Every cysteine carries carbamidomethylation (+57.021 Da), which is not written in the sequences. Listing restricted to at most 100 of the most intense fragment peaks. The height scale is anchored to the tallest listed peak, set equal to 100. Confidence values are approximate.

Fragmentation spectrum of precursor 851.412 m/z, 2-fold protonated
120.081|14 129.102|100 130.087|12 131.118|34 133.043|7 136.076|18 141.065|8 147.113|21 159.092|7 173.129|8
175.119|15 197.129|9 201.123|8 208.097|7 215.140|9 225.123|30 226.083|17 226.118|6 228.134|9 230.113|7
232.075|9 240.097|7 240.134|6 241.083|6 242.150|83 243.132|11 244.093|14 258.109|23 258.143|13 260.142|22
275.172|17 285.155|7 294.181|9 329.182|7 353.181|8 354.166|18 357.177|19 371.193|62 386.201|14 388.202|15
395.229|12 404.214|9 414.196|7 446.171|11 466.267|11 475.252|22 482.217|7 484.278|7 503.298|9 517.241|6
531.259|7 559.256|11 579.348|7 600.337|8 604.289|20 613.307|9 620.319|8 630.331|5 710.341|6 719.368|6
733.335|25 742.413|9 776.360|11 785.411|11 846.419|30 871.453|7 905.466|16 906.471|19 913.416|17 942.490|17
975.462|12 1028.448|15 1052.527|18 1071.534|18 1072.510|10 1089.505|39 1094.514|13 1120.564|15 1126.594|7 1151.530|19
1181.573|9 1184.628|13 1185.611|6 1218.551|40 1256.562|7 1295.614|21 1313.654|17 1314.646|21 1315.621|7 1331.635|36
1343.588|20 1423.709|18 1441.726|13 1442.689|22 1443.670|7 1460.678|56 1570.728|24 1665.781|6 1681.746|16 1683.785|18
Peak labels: 129.102 -> y1-H2O+ | 130.087 -> y1-NH3+ | 147.113 -> y1+ | 215.140 -> int(EL-CO) | 225.123 -> b2-NH3+ | 226.083 -> int(EN-H2O) | 230.113 -> int(QE-CO) | 240.097 -> int(QE-H2O) | 242.150 -> b2+ | 243.132 -> int(EL) | 244.093 -> int(EN) | 258.109 -> int(QE) | 258.143 -> y2-NH3+ | 275.172 -> y2+ | 353.181 -> b3-H2O+ | 354.166 -> b3-NH3+ | 357.177 -> int(LEN) | 371.193 -> b3+ | 386.201 -> y3-H2O+ | 404.214 -> y3+ | 466.267 -> b4-H2O+ | 475.252 -> y4+ | 484.278 -> b4+ | 604.289 -> y5+ | 710.341 -> b6-NH3+ | 733.335 -> y6+ | 846.419 -> y7+ | 975.462 -> y8+ | 1089.505 -> y9+ | 1218.551 -> y10+ | 1331.635 -> y11+ | 1460.678 -> y12+ | 1570.728 -> y13-H2O+
Sequence: LQELENELEEAEQK (very strong)
Mods: none | Elemental formula: C71H116N18O30 | Monoisotopic mass: 1700.8105 Da

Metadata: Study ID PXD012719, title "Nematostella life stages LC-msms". Source species: Nematostella vectensis. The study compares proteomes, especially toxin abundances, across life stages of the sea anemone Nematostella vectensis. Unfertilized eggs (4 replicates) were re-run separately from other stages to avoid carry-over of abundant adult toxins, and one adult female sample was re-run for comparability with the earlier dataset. Eggs dejellied with cysteine; lysis in 8 M urea/ammonium bicarbonate, DTT/iodoacetamide, trypsin digestion, C18 StageTip desalting; nanoUHPLC 180-min gradient on 50 cm PepMap C18, Q Exactive Plus, data-dependent top-15 HCD. The protease here was trypsin. Where isotope peaks gave a fragment's charge, it was converted to its singly charged m/z.